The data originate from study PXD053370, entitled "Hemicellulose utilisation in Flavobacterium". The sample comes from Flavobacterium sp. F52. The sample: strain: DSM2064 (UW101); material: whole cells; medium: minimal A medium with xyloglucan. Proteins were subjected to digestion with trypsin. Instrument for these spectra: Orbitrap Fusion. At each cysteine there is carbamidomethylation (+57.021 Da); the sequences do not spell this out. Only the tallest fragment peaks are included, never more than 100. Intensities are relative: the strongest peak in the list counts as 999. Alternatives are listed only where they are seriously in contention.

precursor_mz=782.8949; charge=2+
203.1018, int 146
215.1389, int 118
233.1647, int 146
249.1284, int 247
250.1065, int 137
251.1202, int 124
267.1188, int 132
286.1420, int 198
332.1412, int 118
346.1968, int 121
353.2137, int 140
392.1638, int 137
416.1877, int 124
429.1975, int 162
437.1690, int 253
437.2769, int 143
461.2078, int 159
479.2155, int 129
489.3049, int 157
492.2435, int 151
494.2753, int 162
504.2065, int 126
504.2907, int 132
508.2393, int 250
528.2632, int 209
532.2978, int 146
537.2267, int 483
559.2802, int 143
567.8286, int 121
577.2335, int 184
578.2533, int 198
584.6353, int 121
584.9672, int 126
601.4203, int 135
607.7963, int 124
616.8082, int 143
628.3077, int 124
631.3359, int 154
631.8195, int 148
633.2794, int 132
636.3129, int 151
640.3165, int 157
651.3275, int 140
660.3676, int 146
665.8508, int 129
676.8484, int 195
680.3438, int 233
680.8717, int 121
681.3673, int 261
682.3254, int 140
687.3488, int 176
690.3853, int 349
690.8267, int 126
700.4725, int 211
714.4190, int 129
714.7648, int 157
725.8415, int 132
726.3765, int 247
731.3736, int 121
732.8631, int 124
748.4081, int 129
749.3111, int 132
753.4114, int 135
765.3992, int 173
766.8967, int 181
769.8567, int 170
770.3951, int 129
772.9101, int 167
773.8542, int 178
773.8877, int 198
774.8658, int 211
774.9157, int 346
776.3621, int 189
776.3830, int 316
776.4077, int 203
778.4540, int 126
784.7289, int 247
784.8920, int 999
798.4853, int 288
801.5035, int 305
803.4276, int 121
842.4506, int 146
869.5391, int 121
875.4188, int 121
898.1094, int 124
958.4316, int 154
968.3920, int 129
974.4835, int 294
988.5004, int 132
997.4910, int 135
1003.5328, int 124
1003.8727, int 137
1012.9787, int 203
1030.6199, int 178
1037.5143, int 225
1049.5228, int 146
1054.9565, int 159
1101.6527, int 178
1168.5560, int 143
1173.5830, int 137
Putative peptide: DLGIEGEFNTTQIK, 60%
Neutral mass: 1563.775 Da
Labelled peaks: 489.3049 [y4], 1037.5143 [y9], 286.1420 [b3], 528.2632 [b5], 631.3359 [y11-H2O 2+], 631.8195 [y11-NH3 2+], 958.4316 [b9-NH3], 773.8877 [precursor-H2O 2+]